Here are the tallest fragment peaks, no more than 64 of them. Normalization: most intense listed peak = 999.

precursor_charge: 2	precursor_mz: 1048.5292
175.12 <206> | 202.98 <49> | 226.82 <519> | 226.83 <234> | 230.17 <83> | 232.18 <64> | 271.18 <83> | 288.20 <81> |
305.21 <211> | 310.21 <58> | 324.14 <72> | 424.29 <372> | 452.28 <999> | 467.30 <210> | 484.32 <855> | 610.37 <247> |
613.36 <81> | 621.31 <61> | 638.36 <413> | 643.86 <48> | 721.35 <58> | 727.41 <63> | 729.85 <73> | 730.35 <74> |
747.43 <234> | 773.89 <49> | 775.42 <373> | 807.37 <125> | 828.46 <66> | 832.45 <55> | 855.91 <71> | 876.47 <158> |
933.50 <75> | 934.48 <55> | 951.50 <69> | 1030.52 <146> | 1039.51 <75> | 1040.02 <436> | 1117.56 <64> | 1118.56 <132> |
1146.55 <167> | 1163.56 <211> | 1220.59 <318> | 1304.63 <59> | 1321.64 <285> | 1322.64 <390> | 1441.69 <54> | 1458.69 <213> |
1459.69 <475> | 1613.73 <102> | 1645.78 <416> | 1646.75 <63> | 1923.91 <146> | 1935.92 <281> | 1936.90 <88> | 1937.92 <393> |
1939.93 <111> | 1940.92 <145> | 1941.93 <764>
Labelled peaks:
b1	452.28
y4	484.32
precursor-NH3 2+	1040.02
b2	638.36
y12 isotope	1322.64
b3	775.42
a1	424.29
y11	1220.59
y12	1321.64
a2	610.37
a3	747.43
y13	1458.69
y10	1163.56
tag ion	305.21
y4-NH3	467.30
y1	175.12
y10-NH3	1146.55
b4	876.47
b6-H2O	1030.52
y2-NH3	271.18
y2	288.20
y5	613.36
precursor-H2O 2+	1039.51
b5	933.50
y13 2+ isotope	730.35
y13 2+	729.85
int. WH	324.14
y7	828.46
y6	727.41
y12-NH3	1304.63
y13-NH3 2+	721.35
int. PVL	310.21
y13-NH3	1441.69
Match: [TMTpro]-FWHTGN[Deamidated]GYTNEPVLR
Conf.: weak
Lower-ranked matches: -

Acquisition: The digest was prepared with trypsin. The experiment used Orbitrap Fusion Lumos as its mass spectrometer.